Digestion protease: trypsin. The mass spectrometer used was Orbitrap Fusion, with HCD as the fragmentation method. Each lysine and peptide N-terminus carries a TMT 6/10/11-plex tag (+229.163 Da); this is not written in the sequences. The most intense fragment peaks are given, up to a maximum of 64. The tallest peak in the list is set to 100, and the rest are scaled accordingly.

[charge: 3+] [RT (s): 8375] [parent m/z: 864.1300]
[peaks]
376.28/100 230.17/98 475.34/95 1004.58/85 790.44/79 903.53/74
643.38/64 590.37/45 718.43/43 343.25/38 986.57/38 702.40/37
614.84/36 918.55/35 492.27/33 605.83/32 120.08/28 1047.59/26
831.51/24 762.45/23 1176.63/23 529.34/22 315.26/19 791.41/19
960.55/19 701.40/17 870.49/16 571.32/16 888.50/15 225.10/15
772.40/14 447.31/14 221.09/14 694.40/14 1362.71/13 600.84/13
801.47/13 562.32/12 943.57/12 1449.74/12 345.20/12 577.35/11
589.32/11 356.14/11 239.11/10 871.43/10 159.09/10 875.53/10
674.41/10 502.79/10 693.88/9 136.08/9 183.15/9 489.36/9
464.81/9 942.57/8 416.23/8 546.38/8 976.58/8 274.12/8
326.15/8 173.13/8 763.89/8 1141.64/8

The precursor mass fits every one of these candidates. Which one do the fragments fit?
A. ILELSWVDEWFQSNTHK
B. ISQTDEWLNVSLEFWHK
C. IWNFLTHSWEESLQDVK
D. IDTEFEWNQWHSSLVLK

The answer is IWNFLTHSWEESLQDVK, option C. Matches (b and y ions) = 2 for A, 2 for B, 20 for C and 3 for D.

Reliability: almost certain, 99%
Matched peaks: 120.08 [Imm-F] | 159.09 [Imm-W] | 225.10 [internal HS] | 230.17 [whole tag] | 239.11 [internal TH] | 274.12 [internal SW] | 315.26 [a1] | 326.15 [internal THS] | 343.25 [b1] | 376.28 [y1] | 475.34 [y2] | 529.34 [b2] | 562.32 [b7-18^2+] | 571.32 [b7^2+] | 590.37 [y3] | 605.83 [b8-18^2+] | 614.84 [b8^2+] | 643.38 [b3] | 701.40 [y4-17] | 718.43 [y4] | 762.45 [a4] | 772.40 [b10^2+] | 790.44 [b4] | 831.51 [y5] | 871.43 [b12-18^2+] | 875.53 [a5] | 903.53 [b5] | 918.55 [y6] | 976.58 [a6] | 986.57 [b6-18] | 1004.58 [b6] | 1047.59 [y7] | 1141.64 [b7] | 1176.63 [y8] | 1362.71 [y9] | 1449.74 [y10]